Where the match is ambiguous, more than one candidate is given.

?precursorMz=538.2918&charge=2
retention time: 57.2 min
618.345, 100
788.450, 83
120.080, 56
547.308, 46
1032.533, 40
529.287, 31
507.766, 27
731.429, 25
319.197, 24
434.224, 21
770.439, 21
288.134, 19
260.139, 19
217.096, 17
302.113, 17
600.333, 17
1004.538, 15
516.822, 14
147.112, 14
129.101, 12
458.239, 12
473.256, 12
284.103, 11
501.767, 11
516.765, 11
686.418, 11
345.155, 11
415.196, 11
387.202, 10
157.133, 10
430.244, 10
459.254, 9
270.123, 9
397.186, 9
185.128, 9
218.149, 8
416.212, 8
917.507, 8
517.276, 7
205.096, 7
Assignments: y1 +K 147.112, y2 +A 218.149, y3 +T 319.197, y4 +D 434.224, y5 +L 547.308, y6 +A 618.345, y7 +L 731.429, y8 +G 788.450, y10 +S[Dehydrated]F 1004.538, b3 +AS[Dehydrated]F 288.134, b4 +G 345.155, b5 +L 458.239, y1-H2O 129.101, y4-H2O 416.212, y6-H2O 600.333, y8-H2O 770.439, y9-H2O 917.507, y9-H2O 2+ 459.254, b3-H2O 270.123, a3 260.139, a5 430.244, int. LA-CO 157.133, int. LA 185.128, int. FG 205.096, int. S[Dehydrated]F 217.096, int. S[Dehydrated]FGL 387.202, Imm-F 120.080
Likeliest peptide: AS[Dehydrated]FGLALDTAK [0.75]
Precursor neutral mass: 1074.569 Da

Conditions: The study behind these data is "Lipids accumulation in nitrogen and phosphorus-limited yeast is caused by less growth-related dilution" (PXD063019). Species listed for the study: Yarrowia lipolytica and Rhodotorula toruloides. Conditions of this sample: strain: IFO0880; material: cells; method: label-free data-dependent acquisition, Orbitrap Fusion Lumos. Proteins were subjected to digestion with trypsin. Fragmentation was done with HCD.